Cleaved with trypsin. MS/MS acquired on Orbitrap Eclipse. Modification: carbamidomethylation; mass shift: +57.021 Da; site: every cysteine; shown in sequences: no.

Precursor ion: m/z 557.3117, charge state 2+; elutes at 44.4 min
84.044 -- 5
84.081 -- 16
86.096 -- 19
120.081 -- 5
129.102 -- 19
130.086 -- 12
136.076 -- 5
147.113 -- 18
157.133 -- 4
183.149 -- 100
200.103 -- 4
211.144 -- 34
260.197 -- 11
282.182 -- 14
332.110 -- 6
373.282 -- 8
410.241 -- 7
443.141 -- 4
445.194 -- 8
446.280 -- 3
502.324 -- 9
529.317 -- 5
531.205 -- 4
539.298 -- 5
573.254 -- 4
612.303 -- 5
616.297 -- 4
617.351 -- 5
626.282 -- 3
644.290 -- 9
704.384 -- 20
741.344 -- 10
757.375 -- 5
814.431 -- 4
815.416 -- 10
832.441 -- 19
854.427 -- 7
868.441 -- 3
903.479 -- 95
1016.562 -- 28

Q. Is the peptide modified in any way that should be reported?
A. No, there is none to report.

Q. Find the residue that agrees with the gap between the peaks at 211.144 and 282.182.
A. Here the gap is 71.038, a match for alanine (A) with its residue mass of 71.037.

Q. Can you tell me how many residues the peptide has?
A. Number of residues: 10.

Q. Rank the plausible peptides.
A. {"PLAQSDELLK": 0.99}

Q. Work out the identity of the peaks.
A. 147.113 -> y1, 260.197 -> y2, 373.282 -> y3, 502.324 -> y4, 617.351 -> y5, 704.384 -> y6, 832.441 -> y7, 903.479 -> y8, 1016.562 -> y9, 211.144 -> b2, 282.182 -> b3, 410.241 -> b4, 612.303 -> b6, 741.344 -> b7, 854.427 -> b8, 129.102 -> y1-H2O, 130.086 -> y1-NH3, 814.431 -> y7-H2O, 815.416 -> y7-NH3, 183.149 -> a2, 200.103 -> internal AQ, 332.110 -> internal SDE, 445.194 -> internal SDEL, 84.044 -> immonium E-H2O, 84.081 -> immonium K-NH3, 86.096 -> immonium L/I

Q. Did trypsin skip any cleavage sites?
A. Missed sites: 0.

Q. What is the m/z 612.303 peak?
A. At m/z 612.303 the ion is b6, which denotes the first 6 residues (PLAQSD), charge 1+.

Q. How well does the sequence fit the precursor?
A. The calculated m/z equals 557.3111; accordingly, the error equals +1.0 ppm.

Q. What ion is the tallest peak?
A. m/z 183.149 represents a2, namely the first 2 residues (PL), charge 1+, minus CO.